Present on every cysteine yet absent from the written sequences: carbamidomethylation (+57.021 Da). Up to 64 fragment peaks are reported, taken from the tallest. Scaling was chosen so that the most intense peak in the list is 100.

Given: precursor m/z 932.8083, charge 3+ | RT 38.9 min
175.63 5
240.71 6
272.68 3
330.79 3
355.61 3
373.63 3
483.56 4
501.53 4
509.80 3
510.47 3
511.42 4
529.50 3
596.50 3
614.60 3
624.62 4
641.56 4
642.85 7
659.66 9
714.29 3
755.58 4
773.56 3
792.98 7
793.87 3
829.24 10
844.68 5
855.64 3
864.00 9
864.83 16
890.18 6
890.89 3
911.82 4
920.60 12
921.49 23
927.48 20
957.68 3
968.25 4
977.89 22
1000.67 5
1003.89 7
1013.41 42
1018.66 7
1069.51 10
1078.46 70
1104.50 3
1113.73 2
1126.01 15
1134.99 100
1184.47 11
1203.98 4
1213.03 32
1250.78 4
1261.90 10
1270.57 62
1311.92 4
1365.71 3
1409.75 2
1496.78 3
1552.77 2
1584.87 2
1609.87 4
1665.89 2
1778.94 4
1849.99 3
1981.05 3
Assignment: EKDGVLMALLAAGTHAAEPFDNRVDR
Certainty: very strong, 99%
Modified residues: none
Matched intensity: 65%
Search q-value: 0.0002
Neutral mass: 2795.403 Da
Order not shown by the fragments: E1-K2, D3-G4, G13-T14, H15-E18, F20-D21, N22-D25
Annotated peaks:
175.63 5 unknown
240.71 6 unknown
272.68 3 unknown
330.79 3 unknown
355.61 3 unknown
373.63 3 unknown
483.56 4 unknown
501.53 4 unknown
509.80 3 unknown
510.47 3 unknown
511.42 4 b5-H2O
529.50 3 b5
596.50 3 unknown
614.60 3 unknown
624.62 4 b6-H2O
641.56 4 y5-H2O
642.85 7 unknown
659.66 9 y5
714.29 3 y12 2+
755.58 4 unknown
773.56 3 b7
792.98 7 y14 2+
793.87 3 unknown
829.24 10 unknown
844.68 5 b8
855.64 3 unknown
864.00 9 y16 2+
864.83 16 unknown
890.18 6 unknown
890.89 3 unknown
911.82 4 y17-H2O 2+
920.60 12 y17 2+
921.49 23 y7
927.48 20 unknown
957.68 3 b9
968.25 4 y18-H2O 2+
977.89 22 unknown
1000.67 5 y8-H2O
1003.89 7 unknown
1013.41 42 unknown
1018.66 7 y8
1069.51 10 y20-H2O 2+ or b21 2+
1078.46 70 y20 2+
1104.50 3 unknown
1113.73 2 unknown
1126.01 15 y21-H2O 2+
1134.99 100 y21 2+
1184.47 11 y22 2+
1203.98 4 y23-H2O 2+
1213.03 32 y23 2+ or b12
1250.78 4 unknown
1261.90 10 unknown
1270.57 62 y24 2+
1311.92 4 b25 2+
1365.71 3 unknown
1409.75 2 unknown
1496.78 3 unknown
1552.77 2 unknown
1584.87 2 y14
1609.87 4 unknown
1665.89 2 unknown
1778.94 4 b18
1849.99 3 unknown
1981.05 3 unknown

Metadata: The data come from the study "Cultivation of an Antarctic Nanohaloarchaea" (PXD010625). Recorded for this sample: run type: fraction series; organism: Candidatus Nanohaloarchaeum antarcticus with Halorubrum lacusprofundi (enrichment co-culture); material: cells (whole cell protein extract); extract: SDS-PAGE gel slice, in-gel trypsin digest; fraction: gel slice 52-95 kDa. The digesting enzyme was trypsin. The measurements were made on Orbitrap Fusion Lumos. Fragment masses are of low resolution, good to about 0.5 m/z.